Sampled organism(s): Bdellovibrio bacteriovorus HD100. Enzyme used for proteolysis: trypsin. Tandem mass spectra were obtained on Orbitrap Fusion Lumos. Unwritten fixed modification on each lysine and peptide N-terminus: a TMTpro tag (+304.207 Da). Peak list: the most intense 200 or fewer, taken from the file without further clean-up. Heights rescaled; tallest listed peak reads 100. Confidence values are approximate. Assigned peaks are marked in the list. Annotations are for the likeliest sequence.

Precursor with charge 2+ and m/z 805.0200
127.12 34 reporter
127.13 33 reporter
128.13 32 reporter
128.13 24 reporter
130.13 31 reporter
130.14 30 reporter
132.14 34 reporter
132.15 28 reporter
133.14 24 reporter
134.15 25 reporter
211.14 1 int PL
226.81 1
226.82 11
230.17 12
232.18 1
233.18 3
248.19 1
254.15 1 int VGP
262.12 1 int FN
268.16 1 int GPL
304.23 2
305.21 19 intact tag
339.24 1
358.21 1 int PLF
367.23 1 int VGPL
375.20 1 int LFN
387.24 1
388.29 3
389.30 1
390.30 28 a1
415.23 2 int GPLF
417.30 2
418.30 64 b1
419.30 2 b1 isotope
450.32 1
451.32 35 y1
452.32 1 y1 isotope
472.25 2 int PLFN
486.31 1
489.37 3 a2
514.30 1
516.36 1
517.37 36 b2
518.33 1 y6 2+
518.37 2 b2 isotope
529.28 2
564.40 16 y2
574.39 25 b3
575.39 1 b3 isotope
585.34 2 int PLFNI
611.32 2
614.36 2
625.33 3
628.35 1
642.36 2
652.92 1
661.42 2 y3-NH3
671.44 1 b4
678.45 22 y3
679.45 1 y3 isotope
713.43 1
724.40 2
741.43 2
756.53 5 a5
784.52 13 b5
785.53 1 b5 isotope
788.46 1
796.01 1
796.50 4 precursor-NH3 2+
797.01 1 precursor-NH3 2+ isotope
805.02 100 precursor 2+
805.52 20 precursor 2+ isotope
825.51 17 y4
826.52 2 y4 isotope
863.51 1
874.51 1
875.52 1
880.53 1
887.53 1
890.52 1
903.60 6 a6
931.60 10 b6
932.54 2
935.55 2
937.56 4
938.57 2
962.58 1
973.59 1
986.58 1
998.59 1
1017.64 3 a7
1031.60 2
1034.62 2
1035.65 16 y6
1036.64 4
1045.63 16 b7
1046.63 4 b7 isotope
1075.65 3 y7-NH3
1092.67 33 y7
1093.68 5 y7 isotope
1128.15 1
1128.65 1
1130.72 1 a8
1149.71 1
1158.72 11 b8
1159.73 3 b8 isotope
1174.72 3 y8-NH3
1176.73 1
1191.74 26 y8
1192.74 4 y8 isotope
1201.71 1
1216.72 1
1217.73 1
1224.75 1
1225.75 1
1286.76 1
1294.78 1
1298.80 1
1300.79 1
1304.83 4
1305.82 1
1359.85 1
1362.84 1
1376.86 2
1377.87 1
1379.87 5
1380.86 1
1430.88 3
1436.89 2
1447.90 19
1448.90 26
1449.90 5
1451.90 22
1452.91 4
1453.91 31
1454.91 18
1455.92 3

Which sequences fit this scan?
IVGPLFNIK (firm, 99%)

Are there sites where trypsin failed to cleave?
None were missed.

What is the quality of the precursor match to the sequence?
m/z calculated: 805.0203. Resulting error: -0.3 ppm.